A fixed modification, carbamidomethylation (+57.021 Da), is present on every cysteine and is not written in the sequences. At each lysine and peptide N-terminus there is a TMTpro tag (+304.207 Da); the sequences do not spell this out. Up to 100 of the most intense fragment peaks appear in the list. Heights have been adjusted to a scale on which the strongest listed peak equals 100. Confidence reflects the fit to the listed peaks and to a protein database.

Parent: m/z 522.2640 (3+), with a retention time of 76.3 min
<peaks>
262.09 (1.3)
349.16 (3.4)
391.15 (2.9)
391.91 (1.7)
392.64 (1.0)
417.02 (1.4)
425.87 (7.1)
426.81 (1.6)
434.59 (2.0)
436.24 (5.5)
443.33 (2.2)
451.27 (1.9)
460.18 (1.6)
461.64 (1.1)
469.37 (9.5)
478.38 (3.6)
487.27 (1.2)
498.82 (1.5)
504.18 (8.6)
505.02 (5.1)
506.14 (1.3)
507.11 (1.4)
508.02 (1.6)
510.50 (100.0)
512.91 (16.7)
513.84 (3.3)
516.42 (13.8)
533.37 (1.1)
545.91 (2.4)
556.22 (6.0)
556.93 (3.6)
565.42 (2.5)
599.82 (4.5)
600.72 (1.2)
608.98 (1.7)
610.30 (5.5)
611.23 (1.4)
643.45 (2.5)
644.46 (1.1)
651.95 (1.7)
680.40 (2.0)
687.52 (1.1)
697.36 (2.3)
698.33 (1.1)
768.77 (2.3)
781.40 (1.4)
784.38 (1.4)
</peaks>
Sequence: EVFTSSSSSSSR (prob. 99%)
Mods: only the fixed ones; Formula: C58[13C]7H106N16[15N]2O26; Precursor mass error: +0.0 ppm; Bonds covered: 4 of 11; Protein match: Keratin, type I cytoskeletal 16 (KRT16, P08779); Location: 442-453; Species: Homo sapiens; Measured neutral mass: 1563.770 Da; Residues whose order the peaks leave open: E1-F3, T4-S5, S9-R12
Peaks accounted for: 512.91 = b7-H2O 2+, 516.42 = precursor-H2O 3+, 469.37 = b6-H2O 2+, 436.24 = y4, 610.30 = y6, 599.82 = b9-H2O 2+, 478.38 = b6 2+, 565.42 = b8 2+, 643.45 = b10-H2O 2+, 697.36 = y7, 443.33 = y9 2+, 680.40 = b3, 611.23 = y6 13C, 698.33 = y7 13C

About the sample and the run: The biological source of the sample is Homo sapiens. The peptides come from proteins digested with trypsin. Precursors were fragmented using CID; instrument: Orbitrap Fusion. Fragments were measured at unit resolution, so match them within 0.5 m/z.